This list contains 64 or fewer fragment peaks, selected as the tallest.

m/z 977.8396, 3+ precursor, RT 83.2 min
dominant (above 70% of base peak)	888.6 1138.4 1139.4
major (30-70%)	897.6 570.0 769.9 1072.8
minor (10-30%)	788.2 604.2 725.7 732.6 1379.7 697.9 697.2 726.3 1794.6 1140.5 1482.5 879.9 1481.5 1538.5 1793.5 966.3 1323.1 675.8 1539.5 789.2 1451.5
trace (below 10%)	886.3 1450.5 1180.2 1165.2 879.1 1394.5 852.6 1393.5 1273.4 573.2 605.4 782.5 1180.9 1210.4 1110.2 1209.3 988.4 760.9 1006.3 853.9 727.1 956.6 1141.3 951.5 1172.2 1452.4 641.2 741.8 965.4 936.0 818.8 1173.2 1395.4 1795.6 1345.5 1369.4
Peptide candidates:
- [TMT6plex]-TGSEPSPPQGGGSLGPSAPPEEIWVLR (90%)
Mods: a TMT 6/10/11-plex tag on the N-terminus | Calculated monoisotopic mass: 2930.4977 Da | Share of listed intensity explained: 67% | Bond coverage: 10 of 26 | From protein: Caskin-1 (Caskin1, Q6P9K8) | Taxon: Mus musculus | Measured neutral mass: 2930.497 Da
Peaks accounted for: [(570.0, "y9^2"), (573.2, "y4"), (604.2, "b4"), (675.8, "b13-H2O^2"), (697.2, "y12^2"), (725.7, "y13^2"), (769.9, "b15^2"), (782.5, "y14^2"), (788.2, "b6"), (789.2, "b6+i"), (852.6, "b17-H2O^2"), (888.6, "b18-H2O^2"), (897.6, "b18^2"), (966.3, "y19-H2O^2"), (1072.8, "y21^2"), (1110.2, "b9"), (1138.4, "y9"), (1180.2, "b23^2"), (1209.3, "y10"), (1273.4, "b24^2"), (1393.5, "y12"), (1394.5, "y12+i"), (1450.5, "y13"), (1481.5, "b14"), (1482.5, "b14+i"), (1538.5, "b15"), (1539.5, "b15+i"), (1793.5, "b18"), (1794.6, "b18+i")]

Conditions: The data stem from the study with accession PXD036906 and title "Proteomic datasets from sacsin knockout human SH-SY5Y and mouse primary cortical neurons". This sample is of Mus musculus origin. Proteolysis: trypsin. Fragmentation was carried out by CID. Fragment masses are of low resolution, good to about 0.5 m/z.